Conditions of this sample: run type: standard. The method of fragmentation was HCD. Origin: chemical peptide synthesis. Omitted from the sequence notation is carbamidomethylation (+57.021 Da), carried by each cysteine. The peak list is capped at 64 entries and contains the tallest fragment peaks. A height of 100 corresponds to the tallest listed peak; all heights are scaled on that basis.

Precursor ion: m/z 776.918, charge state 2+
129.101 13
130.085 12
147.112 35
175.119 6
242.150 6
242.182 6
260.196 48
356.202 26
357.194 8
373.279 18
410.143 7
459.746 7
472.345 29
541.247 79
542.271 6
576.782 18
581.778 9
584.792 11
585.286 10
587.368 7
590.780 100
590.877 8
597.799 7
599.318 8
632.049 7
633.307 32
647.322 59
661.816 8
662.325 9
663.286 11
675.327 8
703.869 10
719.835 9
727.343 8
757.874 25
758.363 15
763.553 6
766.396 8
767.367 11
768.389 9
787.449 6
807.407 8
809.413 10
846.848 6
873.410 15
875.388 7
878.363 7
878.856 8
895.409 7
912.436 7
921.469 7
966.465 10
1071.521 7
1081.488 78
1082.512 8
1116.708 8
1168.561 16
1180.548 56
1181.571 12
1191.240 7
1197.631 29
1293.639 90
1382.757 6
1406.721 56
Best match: AQRPPSEAEDVLIK, 99%
PTMs: none; Formula: C67H113N19O23; Calculated monoisotopic mass: 1551.8257 Da; Intensity explained: 65%; Precursor neutral mass: 1551.821 Da; Order not fixed by the main ion series: A1-R3, P4-E7, A8-E9
Ion assignments: 590.780 b11++, 1293.639 b12+, 541.247 b10++, 1081.488 b10+, 647.322 b12++, 1406.721 b13+, 1180.548 b11+, 260.196 y2+, 147.112 y1+, 472.345 y4+, 1197.631 y11+, 356.202 b3+, 373.279 y3+, 129.101 y1-H2O+, 130.085 y1-NH3+, 966.465 b9+, 703.869 b13++, 581.778 b11-H2O++, 599.318 y11++, 587.368 y5+, 787.449 y7+